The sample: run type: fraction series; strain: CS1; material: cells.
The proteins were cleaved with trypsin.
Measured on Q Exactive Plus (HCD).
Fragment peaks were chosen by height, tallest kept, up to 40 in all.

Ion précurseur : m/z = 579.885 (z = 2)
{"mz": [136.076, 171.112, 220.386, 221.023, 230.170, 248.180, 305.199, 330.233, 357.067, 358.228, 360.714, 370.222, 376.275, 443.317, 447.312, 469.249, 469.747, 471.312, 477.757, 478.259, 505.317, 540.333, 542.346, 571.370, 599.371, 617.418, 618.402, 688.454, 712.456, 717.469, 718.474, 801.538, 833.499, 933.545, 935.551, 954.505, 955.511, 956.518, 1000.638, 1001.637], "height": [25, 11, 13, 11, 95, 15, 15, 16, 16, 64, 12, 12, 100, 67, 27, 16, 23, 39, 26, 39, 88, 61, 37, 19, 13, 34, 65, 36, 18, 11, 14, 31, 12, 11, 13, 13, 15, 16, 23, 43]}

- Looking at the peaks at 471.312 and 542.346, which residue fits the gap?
  The gap comes to 71.034. The residue that fits is alanine (A), residue mass 71.037.

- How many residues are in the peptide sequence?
  A total of 7 residues.

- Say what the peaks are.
  - y1 +K[TMT6plex], 376.275
- y2 +A, 447.312
- y4 +GI, 617.418
- y5 +A, 688.454
- y6 +L, 801.538
- b1 +[TMT6plex]-Q, 358.228
- b2 +L, 471.312
- b3 +A, 542.346
- b4 +G, 599.371
- b5 +I, 712.456
- a1, 330.233
- a2, 443.317
- precursor-17^2, 571.370
- int GI, 171.112
- tag ion, 230.170

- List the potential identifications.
  [TMT6plex]-QLAGIAK[TMT6plex], 99%

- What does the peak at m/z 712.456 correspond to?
  The ion b5 accounts for m/z 712.456: the first 5 residues (QLAGI), charge 1+.

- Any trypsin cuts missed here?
  No.